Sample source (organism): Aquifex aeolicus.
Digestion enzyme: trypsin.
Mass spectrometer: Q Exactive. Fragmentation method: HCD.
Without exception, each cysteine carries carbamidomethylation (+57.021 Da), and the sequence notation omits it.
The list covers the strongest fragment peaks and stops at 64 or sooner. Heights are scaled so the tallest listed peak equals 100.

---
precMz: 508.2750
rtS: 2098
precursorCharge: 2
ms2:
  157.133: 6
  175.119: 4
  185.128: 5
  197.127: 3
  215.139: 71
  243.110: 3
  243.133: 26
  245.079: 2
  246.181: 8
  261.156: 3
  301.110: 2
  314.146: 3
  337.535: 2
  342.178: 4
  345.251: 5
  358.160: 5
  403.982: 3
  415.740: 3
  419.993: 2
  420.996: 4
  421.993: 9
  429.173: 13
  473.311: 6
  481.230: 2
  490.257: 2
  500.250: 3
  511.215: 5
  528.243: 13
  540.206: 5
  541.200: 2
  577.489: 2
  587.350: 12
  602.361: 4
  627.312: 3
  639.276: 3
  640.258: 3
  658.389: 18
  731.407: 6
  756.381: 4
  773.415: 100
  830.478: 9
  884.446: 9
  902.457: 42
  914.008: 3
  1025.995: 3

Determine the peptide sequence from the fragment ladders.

In neutral form, the 2+ precursor at m/z 508.2750 has a mass of 1014.535 Da.

Stepping through the y ions from the C-terminus, beginning from water plus a proton (19.018):
y2 246.181: +227.163 = maybe K + V; order not shown
y3 345.251: +99.070 = V
y4 473.311: +128.060 = Q
y5 587.350: +114.039 = N
y6 658.389: +71.039 = A
y7 773.415: +115.026 = D
y8 902.457: +129.042 = E
Subtract the last y ion from the whole peptide (MH+): 113.09 = L/I

b-ion ladder, read starting at the N-terminus, from a single proton (1.007):
b2 243.133: +242.126 = maybe E + L/I, or K + N; order not shown
b3 358.160: +115.027 = D

Sequence with mass gaps: LEDANQV[227.163]. L = Leu or Ile.

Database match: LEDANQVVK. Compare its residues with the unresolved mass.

227.163: VK, 227.163 by calculation
Its calculated mass is 1014.535 Da, and the precursor gives 1014.535.

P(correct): 0.99
Assigned peaks: {"246.181": "y2", "345.251": "y3", "473.311": "y4", "587.350": "y5", "658.389": "y6", "773.415": "y7", "902.457": "y8", "243.133": "b2", "358.160": "b3", "756.381": "y7-NH3", "884.446": "y8-H2O", "215.139": "a2", "243.110": "NQ internal", "245.079": "ED internal", "314.146": "ANQ internal", "342.178": "NQV internal", "429.173": "DANQ internal"}